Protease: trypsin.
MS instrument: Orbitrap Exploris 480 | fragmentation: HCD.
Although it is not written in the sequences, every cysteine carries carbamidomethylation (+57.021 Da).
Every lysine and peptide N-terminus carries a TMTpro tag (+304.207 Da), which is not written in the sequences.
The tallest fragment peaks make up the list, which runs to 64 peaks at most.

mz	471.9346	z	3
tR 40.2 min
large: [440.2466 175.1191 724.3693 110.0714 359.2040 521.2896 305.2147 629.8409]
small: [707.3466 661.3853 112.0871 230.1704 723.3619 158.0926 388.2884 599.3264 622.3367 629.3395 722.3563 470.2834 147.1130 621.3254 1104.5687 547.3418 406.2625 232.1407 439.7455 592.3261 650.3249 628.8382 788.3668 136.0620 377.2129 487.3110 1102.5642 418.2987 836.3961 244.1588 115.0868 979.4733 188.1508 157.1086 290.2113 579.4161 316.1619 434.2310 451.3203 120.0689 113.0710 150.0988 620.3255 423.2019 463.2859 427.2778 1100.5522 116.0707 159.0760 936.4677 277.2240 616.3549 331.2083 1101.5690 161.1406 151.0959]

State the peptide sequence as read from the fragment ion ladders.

Precursor (3+) at m/z 471.9346: neutral mass 1412.782 Da.

y-ion series, C-terminus onward, starting at 19.018 (water plus a proton):
y1 175.1191: +156.1013 = R
y 487.3110: +312.1919 = maybe R + R
y 616.3549: +129.0439 = E
The last y ion falls 797.43 short of MH+, which corresponds to an unassigned stretch

b fragments, read from the N-terminus, starting with one proton (1.007):
b1 418.2987: +417.2914 = L/I with the terminal +304.21
b2 547.3418: +129.0431 = E
b3 661.3853: +114.0435 = N

Across the two ladders, b 661.3853 to the complement of y 616.3549: 137.06 = H

Putting the steps together: LENHE[gap 312.1919]R. This is not a full sequence. Mass does not tell L from I, so L stands for either.

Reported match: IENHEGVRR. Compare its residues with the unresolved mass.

Gap 312.1919 -> GVR (312.191)
Calculated mass 1412.781 Da; observed 1412.782 Da.

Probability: 99%
Fragment annotation: 175.1191 -> y1, 487.3110 -> y4, 244.1588 -> y4^2, 616.3549 -> y5, 377.2129 -> y6^2, 434.2310 -> y7^2, 418.2987 -> b1, 547.3418 -> b2, 661.3853 -> b3, 157.1086 -> y1-18, 158.0926 -> y1-17, 470.2834 -> y4-17, 599.3264 -> y5-17, 979.4733 -> y8-17, 423.2019 -> internal HEGV, 110.0714 -> imm(H), 112.0871 -> imm(R-17), 305.2147 -> intact tag